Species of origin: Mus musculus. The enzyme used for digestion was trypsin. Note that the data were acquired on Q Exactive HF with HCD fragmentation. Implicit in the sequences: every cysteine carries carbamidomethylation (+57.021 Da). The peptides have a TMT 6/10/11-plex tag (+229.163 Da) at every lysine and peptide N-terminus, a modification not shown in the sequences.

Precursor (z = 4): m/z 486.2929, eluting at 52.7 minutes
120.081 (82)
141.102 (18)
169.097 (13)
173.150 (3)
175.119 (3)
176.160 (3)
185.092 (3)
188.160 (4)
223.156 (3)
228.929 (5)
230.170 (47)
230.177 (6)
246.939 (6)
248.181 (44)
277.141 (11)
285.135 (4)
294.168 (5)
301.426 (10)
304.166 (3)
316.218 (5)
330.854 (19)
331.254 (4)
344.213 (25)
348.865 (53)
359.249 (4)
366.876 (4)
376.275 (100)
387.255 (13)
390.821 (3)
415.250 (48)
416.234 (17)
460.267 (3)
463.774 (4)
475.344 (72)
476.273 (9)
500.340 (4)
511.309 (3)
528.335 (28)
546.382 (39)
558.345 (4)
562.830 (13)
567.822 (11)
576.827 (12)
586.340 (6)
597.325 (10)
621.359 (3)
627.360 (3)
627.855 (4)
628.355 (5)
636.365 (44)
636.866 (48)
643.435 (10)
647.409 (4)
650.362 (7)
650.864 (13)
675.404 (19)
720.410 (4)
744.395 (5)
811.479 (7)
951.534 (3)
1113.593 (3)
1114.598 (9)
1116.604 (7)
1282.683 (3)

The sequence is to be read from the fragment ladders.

Given a precursor m/z of 486.2929 and a charge of 4+, the neutral mass equals 1941.142 Da.

y ladder, starting at 19.018 for water plus a proton, read from the C-terminus:
y1 376.275: +357.257 = K(+229.16)
y2 475.344: +99.069 = V
y3 546.382: +71.038 = A
y4 643.435: +97.053 = P
Step from the last y ion to MH+: 1298.71 = an unread stretch

Beginning at a proton (1.007), read the b ions from the N-terminus:
b1 344.213: +343.206 = N with the terminal +229.16
b2 415.250: +71.037 = A
b3 528.335: +113.085 = L/I
b4 675.404: +147.069 = F

From b 675.404, y 643.435 and the neutral mass: 624.32 = an unread stretch

Sequence with mass gaps: NALF[gap 624.32]PAVK. Read L as L or I.

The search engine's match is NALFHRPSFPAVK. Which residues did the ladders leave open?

624.32 = HRPSF (calculated 624.313)
Calculated mass 1941.135 Da; observed 1941.142 Da.

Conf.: secure, 99%
What each peak is: 120.081 = imm F, 141.102 = internal-PA-CO, 169.097 = internal-PA, 185.092 = internal-PS, 230.170 = tag ion, 285.135 = internal-FH, 294.168 = internal-HR, 316.218 = a1, 344.213 = b1, 359.249 = y1-NH3, 376.275 = y1, 387.255 = a2, 415.250 = b2, 475.344 = y2, 476.273 = b6-NH3++, 500.340 = a3, 511.309 = b3-NH3, 528.335 = b3, 546.382 = y3, 567.822 = b8-H2O++, 576.827 = b8++, 643.435 = y4, 647.409 = a4, 650.362 = b9++, 675.404 = b4, 951.534 = b6-NH3, 1282.683 = b9-NH3